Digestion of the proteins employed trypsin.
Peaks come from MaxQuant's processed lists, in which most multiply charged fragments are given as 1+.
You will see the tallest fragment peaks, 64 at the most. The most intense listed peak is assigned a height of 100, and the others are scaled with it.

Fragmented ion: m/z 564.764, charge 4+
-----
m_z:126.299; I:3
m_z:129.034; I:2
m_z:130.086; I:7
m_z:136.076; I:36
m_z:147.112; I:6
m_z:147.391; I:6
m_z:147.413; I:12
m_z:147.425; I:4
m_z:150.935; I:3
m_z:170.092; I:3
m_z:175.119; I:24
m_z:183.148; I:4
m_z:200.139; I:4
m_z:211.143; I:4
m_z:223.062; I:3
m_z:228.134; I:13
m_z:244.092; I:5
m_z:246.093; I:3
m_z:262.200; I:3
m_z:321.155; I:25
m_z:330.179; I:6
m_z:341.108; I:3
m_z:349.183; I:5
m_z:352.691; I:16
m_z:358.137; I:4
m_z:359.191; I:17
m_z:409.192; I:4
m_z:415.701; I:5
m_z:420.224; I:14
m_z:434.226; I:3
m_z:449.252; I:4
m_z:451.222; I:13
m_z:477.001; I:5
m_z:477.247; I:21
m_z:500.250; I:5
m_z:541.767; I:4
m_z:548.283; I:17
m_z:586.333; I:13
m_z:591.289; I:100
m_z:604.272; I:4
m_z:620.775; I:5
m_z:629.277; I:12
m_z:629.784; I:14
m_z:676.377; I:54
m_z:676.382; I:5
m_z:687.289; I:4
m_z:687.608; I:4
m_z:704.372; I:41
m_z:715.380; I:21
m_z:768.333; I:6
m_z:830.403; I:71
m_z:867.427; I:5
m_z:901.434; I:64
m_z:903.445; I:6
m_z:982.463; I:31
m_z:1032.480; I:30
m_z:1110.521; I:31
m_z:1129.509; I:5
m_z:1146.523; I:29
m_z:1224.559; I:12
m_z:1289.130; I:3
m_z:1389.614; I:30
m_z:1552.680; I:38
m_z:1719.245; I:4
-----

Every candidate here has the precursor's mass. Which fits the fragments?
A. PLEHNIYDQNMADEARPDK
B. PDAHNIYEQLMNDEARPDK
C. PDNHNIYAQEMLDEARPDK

(A)
b and y ions with a match: 22 for A, 7 for B and 6 for C.

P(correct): 99%
Assignments: 130.086 [y1-NH3]; 136.076 [imm Y]; 147.112 [y1]; 183.148 [a2]; 200.139 [internal NI-CO]; 211.143 [b2]; 228.134 [internal NI]; 244.092 [internal DQ]; 246.093 [internal NM]; 349.183 [y6-H2O++]; 352.691 [b6++]; 358.137 [internal DQN]; 359.191 [y3]; 415.701 [y7++]; 434.226 [b7++]; 449.252 [a4]; 451.222 [y8++]; 477.247 [b4]; 586.333 [y5]; 591.289 [b5]; 604.272 [b10-NH3++]; 629.277 [y11-NH3++]; 629.784 [y11-NH3++ isotope]; 676.377 [a6]; 704.372 [b6]; 715.380 [y6]; 768.333 [y13-NH3++]; 830.403 [y7]; 867.427 [b7]; 901.434 [y8]; 982.463 [b8]; 1032.480 [y9]; 1110.521 [b9]; 1129.509 [y10-NH3]; 1146.523 [y10]; 1224.559 [b10]; 1389.614 [y12]; 1552.680 [y13]